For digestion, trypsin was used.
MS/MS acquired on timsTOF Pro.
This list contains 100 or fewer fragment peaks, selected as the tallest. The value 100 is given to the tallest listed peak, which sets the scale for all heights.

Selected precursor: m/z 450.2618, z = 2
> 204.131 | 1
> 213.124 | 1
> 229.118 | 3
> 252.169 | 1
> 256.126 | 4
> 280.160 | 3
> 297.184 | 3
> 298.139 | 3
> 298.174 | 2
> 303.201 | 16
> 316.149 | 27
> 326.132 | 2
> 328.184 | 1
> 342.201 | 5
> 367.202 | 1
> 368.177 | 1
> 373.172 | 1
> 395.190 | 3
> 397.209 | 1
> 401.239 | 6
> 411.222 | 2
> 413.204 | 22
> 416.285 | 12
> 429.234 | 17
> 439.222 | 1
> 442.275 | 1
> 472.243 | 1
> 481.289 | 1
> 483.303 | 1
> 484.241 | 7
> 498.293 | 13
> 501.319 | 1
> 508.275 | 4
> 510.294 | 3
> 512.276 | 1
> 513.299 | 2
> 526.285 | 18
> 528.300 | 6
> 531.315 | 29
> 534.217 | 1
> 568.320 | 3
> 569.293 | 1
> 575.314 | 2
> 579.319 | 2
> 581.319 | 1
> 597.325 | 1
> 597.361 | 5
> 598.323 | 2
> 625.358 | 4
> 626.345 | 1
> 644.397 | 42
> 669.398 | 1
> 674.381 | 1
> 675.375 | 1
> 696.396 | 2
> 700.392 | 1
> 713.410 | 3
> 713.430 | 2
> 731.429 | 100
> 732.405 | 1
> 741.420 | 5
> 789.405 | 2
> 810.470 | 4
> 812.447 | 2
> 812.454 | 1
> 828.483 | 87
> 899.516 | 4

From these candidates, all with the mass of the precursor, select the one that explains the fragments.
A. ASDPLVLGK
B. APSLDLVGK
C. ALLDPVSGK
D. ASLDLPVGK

B. Matching b and y ions: 5 for A, 11 for B, 4 for C and 5 for D.

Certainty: 99%
Ions assigned:
204.131: y2
303.201: y3
416.285: y4
531.315: y5
644.397: y6
731.429: y7
828.483: y8
256.126: b3
484.241: b5
597.325: b6
696.396: b7
513.299: y5-H2O
713.410: y7-H2O
810.470: y8-H2O
579.319: b6-H2O
899.516: precursor
229.118: int LD
298.139: int SLD-H2O
298.174: int PSL
316.149: int SLD
328.184: int DLV
342.201: int LDL
413.204: int PSLD
429.234: int SLDL
526.285: int PSLDL
625.358: int PSLDLV